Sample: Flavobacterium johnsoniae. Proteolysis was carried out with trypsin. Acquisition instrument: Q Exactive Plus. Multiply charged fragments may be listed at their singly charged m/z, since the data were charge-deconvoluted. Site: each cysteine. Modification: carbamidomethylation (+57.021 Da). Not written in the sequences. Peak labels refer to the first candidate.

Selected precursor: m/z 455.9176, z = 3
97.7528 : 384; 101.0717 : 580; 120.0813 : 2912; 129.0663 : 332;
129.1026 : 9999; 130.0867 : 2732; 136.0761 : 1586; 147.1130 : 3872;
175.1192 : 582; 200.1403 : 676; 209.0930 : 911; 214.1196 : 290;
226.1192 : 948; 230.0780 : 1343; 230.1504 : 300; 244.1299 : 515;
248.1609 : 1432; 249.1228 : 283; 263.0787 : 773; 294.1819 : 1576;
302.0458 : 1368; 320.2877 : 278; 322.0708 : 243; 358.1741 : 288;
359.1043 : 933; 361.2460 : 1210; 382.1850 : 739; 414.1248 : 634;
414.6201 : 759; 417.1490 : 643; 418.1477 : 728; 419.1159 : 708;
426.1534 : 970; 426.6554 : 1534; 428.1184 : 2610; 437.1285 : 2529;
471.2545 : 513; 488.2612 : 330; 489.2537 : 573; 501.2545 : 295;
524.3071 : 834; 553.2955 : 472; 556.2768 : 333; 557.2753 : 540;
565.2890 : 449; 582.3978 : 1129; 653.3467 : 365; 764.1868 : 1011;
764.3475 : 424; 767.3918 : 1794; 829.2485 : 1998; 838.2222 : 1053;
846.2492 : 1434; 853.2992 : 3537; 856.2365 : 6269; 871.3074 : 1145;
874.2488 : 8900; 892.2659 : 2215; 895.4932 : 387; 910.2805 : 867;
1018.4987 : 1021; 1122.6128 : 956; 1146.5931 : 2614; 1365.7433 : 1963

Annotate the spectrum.
129.1026	y1-H2O+
130.0867	y1-NH3+
136.0761	Y immonium
147.1130	y1+
226.1192	b2-H2O+
230.1504	y2-H2O+
244.1299	b2+
248.1609	y2+
358.1741	b3+
361.2460	y3+
471.2545	b4+
524.3071	y4+
553.2955	y9-NH3++
653.3467	y5+
767.3918	y6+
895.4932	y7+
1122.6128	y9+
1365.7433	precursor+

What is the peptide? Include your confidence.
DKNLKNEYLTK
Assignment confidence: 0.99

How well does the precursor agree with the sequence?
The computed m/z is 455.9173; the error is therefore +0.7 ppm.